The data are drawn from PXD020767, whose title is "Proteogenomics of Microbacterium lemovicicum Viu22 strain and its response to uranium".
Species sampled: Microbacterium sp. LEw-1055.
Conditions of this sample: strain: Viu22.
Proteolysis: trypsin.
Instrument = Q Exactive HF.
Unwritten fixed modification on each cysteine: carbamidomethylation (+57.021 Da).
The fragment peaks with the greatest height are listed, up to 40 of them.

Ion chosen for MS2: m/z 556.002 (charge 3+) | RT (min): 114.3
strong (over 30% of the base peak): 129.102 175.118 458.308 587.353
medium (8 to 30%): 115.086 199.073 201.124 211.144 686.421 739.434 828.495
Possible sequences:
1. LKPLSEAVAAVEAIVR (90%)
PTMs: none
Calculated monoisotopic mass: 1664.9825 Da
Matched intensity: 67%
Cleavages seen: 6 of 15
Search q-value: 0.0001
Order not shown by the fragments: L1-A7, A13-V15
Ion assignments: 175.12 y(1); 458.31 y(4); 587.35 y(5); 686.42 y(6); 828.50 y(8); 739.43 b(7); 201.12 internal LS; 211.14 internal PL